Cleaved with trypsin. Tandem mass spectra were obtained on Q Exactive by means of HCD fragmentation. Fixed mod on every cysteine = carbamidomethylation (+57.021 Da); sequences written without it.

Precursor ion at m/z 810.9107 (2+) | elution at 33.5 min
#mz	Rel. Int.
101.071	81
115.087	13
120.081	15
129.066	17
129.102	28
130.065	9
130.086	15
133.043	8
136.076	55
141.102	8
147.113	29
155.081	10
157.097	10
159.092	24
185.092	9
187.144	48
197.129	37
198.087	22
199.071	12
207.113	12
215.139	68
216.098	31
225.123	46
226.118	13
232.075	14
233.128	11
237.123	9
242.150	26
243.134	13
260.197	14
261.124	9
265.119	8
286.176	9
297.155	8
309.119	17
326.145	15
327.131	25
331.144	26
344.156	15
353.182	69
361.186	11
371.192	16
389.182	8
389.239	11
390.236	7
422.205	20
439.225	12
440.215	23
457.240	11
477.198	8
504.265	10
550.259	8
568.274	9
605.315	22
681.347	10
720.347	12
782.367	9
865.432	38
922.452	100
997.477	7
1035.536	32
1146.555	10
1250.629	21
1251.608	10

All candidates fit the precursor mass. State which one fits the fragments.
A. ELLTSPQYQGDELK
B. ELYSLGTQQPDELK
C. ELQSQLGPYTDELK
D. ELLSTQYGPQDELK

ELQSQLGPYTDELK, listed as C. Ion types: b and y; matched: 5 for A, 5 for B, 11 for C and 5 for D.

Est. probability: 99%
Ions assigned:
m/z 922.45: y8
m/z 101.07: Imm-Q
m/z 353.18: b3-18
m/z 215.14: a2
m/z 136.08: Imm-Y
m/z 225.12: b2-18
m/z 865.43: y7
m/z 1035.54: y9
m/z 216.10: int. QS
m/z 147.11: y1
m/z 129.10: y1-18
m/z 242.15: int. LQ
m/z 440.22: b4-18
m/z 605.32: y5
m/z 198.09: int. QS-18
m/z 1250.63: y11
m/z 371.19: b3
m/z 344.16: int. QSQ
m/z 130.09: y1-17
m/z 326.15: int. QSQ-18
m/z 260.20: y2
m/z 243.13: b2
m/z 233.13: int. PY-28
m/z 457.24: int. LQSQ
m/z 389.24: y3
m/z 155.08: int. GP
m/z 504.27: y4
m/z 237.12: int. YT-28
m/z 568.27: b5-18
m/z 261.12: int. PY
m/z 477.20: int. PYTD
m/z 265.12: int. YT